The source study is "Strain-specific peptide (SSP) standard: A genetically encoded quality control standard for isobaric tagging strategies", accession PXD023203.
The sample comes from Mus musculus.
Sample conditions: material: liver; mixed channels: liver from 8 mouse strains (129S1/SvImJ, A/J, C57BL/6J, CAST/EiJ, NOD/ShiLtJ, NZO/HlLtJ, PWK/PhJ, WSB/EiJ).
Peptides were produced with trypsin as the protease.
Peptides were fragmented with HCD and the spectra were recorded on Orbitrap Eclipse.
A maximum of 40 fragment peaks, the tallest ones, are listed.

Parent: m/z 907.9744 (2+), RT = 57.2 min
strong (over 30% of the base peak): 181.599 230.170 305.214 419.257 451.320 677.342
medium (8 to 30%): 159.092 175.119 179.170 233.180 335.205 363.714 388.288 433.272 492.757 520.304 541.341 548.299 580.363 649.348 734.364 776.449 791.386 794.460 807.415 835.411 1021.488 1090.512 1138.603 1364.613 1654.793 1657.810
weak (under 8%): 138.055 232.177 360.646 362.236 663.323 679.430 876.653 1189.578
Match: [TMTpro]-NEEGTWS[Formyl]VEK[TMTpro]
How sure: 90%
Mods: a TMTpro tag on the N-terminus, formylation on S7 and a TMTpro tag on K10
Chemical formula: C67[13C]14H125N15[15N]4O27
Theoretical neutral mass: 1813.9343 Da
Precursor mass error: -0.1 ppm
Share of listed intensity explained: 50%
Cleavages seen: 9 of 9
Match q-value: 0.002
Source protein: Selenium-binding protein 2 (Selenbp2, Q63836)
Observed mass: 1813.934 Da
Order not fixed by the main ion series: none
Ions assigned:
159.092 → immonium W
305.214 → cleaved tag
419.257 → b1
451.320 → y1
520.304 → a2
548.299 → b2
580.363 → y2
649.348 → a3
677.342 → b3
679.430 → y3
734.364 → b4
776.449 → y4-H2O
794.460 → y4
807.415 → a5
835.411 → b5
1021.488 → b6
1138.603 → y7